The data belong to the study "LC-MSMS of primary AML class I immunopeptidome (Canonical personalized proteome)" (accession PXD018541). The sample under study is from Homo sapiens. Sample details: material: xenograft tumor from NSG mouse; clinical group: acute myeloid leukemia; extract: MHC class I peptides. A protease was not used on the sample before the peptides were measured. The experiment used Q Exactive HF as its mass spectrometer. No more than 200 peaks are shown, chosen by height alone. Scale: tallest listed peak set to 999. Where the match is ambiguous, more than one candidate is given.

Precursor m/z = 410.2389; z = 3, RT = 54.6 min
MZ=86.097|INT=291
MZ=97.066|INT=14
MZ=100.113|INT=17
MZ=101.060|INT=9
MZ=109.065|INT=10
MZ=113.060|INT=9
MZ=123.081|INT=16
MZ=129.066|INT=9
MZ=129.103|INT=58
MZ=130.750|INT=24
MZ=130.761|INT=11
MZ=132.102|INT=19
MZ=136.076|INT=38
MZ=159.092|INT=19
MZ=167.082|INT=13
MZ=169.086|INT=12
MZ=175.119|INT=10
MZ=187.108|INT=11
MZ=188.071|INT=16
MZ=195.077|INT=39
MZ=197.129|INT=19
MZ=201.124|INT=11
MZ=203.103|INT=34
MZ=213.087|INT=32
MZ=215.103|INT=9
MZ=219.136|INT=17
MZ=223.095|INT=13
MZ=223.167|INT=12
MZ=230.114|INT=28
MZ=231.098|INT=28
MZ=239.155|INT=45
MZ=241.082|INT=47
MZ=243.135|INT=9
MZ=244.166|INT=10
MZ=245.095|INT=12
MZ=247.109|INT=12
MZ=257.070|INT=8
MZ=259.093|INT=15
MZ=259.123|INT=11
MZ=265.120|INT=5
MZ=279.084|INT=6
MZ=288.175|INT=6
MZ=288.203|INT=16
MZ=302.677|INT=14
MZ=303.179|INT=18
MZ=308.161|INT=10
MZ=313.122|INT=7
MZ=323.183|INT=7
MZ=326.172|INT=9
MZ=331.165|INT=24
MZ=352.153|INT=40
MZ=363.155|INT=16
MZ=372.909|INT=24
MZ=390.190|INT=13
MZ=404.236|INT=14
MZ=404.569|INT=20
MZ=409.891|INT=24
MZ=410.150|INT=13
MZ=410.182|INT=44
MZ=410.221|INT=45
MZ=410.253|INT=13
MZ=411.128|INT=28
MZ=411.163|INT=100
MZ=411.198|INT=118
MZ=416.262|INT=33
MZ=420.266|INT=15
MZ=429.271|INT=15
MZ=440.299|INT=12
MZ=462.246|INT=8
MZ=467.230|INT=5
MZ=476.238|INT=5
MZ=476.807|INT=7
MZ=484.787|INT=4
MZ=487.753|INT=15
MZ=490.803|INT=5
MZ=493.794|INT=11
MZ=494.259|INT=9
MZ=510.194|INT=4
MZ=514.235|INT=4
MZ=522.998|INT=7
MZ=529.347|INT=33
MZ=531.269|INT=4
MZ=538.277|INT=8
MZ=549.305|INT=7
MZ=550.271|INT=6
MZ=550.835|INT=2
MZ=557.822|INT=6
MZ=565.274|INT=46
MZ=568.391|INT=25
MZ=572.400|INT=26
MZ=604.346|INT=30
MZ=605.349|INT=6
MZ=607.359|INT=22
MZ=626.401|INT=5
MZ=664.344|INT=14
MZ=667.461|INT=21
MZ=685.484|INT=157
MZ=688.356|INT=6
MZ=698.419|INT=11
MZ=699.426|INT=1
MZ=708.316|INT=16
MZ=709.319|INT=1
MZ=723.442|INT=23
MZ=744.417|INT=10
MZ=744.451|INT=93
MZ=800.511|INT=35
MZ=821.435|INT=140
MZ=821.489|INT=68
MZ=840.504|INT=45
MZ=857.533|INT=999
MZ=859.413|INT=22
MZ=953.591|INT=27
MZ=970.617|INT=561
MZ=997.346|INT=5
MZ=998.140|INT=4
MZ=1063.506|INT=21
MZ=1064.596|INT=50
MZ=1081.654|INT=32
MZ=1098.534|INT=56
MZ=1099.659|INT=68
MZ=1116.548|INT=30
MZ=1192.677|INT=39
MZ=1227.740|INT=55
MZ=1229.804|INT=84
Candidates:
1. EEIGDLKRRL 99%
Elemental formula: C52H93N17O17
Backbone bonds with an ion: 8 of 9
Protein match: Cytospin-A (SPECC1L, Q69YQ0)
Position in protein: 769-778
Species: Homo sapiens
Fragment matches:
ion	m/z
y7+	857.533
y8+	970.617
L/I immonium	86.097
y5+	685.484
y9+	1099.659
b2-H2O+	241.082
y7-NH3+	840.504
y6+	800.511
y9-H2O+	1081.654
a2+	231.098
y8-NH3+	953.591
y4+	572.400
precursor-H2O+++ isotope	404.569
y1+	132.102
y2+	288.203
b2+	259.093
y7-H2O++	420.266
y7++	429.271
precursor-H2O+++	404.236
internal EI	243.135
b9++	549.305
y8-H2O++	476.807